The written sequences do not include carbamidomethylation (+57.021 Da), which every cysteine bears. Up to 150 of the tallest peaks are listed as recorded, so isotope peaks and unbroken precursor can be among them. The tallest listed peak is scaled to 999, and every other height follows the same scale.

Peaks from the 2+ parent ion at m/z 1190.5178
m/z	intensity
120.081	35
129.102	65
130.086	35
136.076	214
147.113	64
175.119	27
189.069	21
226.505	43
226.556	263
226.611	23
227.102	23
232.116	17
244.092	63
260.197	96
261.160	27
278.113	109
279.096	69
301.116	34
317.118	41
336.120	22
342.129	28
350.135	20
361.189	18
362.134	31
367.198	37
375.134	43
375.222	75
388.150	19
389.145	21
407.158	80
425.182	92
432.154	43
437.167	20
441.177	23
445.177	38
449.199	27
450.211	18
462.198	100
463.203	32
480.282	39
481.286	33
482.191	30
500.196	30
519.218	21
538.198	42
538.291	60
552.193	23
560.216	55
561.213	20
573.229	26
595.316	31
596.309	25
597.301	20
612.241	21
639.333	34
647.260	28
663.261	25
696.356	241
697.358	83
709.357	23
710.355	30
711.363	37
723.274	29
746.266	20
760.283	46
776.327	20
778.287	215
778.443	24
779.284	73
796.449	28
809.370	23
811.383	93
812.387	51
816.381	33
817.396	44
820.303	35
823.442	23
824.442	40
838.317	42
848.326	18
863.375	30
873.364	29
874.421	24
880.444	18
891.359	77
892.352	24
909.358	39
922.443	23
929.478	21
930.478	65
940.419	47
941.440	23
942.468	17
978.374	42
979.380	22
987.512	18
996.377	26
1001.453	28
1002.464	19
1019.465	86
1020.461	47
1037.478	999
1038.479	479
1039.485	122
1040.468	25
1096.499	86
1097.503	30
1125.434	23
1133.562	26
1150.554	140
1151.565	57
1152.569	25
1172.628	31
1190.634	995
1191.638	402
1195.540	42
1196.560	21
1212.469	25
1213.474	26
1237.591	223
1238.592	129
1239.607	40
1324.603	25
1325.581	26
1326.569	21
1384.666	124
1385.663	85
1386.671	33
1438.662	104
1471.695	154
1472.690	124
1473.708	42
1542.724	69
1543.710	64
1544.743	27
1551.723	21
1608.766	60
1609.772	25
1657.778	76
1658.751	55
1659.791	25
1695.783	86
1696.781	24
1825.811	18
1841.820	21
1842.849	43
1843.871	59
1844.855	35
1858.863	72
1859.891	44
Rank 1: YDAGMGQDASFSLPEDGTYDLK
How sure: 99%
Mods: none
Formula: C103H150N24O39S
Calculated mass: 2379.0213 Da
Explained intensity: 50%
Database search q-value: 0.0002
Taxon: Fervidobacterium pennivorans
Order not fixed by the main ion series: Y1-D2, G6-Q7
Fragment matches: 147.113 y1 +K, 260.197 y2 +L, 375.222 y3 +D, 538.291 y4 +Y, 639.333 y5 +T, 696.356 y6 +G, 811.383 y7 +D, 940.419 y8 +E, 1037.478 y9 +P, 1150.554 y10 +L, 1237.591 y11 +S, 1384.666 y12 +F, 1471.695 y13 +S, 1542.724 y14 +A, 1657.778 y15 +D, 1842.849 y17 +GQ, 279.096 b2 +YD, 350.135 b3 +A, 407.158 b4 +G, 538.198 b5 +M, 723.274 b7 +GQ, 838.317 b8 +D, 909.358 b9 +A, 996.377 b10 +S, 129.102 y1-H2O, 130.086 y1-NH3, 1019.465 y9-H2O, 1825.811 y17-NH3, 389.145 b4-H2O, 820.303 b8-H2O, 978.374 b10-H2O, 1125.434 b11-H2O, 1212.469 b12-H2O, 189.069 internal GM, 227.102 internal PE, 244.092 internal QD, 301.116 internal GQD, 342.129 internal PED, 375.134 internal DAGM, 432.154 internal MGQD, 437.167 internal DGTY, 500.196 internal PEDGT, 663.261 internal PEDGTY, 120.081 imm. F, 136.076 imm. Y, 697.358 y6+i, 812.387 y7+i, 979.380 b10-H2O+i, 1020.461 y9-H2O+i, 1038.479 y9+i, 1039.485 y9+2i, 1151.565 y10+i, 1152.569 y10+2i, 1213.474 b12-H2O+i, 1238.592 y11+i, 1385.663 y12+i, 1386.671 y12+2i, 1472.690 y13+i

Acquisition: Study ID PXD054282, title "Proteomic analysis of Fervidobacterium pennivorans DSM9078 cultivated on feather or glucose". Species: Fervidobacterium pennivorans DSM 9078. Conditions of this sample: strain: DSM 9078; genome: CP003260. The digestion used trypsin. For these measurements the instrument was Orbitrap Exploris 480.